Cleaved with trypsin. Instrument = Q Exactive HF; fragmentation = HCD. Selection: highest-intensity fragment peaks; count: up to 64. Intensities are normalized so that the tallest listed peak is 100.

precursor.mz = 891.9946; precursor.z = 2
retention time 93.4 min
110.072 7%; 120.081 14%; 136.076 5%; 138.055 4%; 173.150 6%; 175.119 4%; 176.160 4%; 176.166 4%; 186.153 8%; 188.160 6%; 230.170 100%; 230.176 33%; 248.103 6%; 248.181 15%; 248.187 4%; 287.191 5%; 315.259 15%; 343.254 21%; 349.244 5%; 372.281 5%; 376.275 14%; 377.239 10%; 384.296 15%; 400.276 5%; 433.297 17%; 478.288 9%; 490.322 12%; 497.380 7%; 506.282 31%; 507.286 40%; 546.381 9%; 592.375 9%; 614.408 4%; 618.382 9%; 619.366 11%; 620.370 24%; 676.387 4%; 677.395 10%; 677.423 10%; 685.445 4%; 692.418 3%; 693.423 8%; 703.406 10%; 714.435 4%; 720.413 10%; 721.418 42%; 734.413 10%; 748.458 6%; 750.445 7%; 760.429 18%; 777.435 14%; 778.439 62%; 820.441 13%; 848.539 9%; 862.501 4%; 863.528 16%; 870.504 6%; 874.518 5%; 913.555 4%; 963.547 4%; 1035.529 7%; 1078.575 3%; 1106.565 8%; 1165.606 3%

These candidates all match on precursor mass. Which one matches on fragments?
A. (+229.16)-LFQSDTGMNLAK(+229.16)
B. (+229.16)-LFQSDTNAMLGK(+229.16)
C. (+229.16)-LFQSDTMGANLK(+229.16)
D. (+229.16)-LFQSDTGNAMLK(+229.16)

Answer: B

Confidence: 99%
Interpreted peaks: 120.081: F immonium, 230.170: whole tag, 315.259: a1, 343.254: b1, 376.275: y1, 433.297: y2, 490.322: b2, 546.381: y3, 618.382: b3, 677.423: y4, 748.458: y5, 820.441: b5, 862.501: y6, 963.547: y7, 1035.529: b7, 1078.575: y8, 1106.565: b8, 1165.606: y9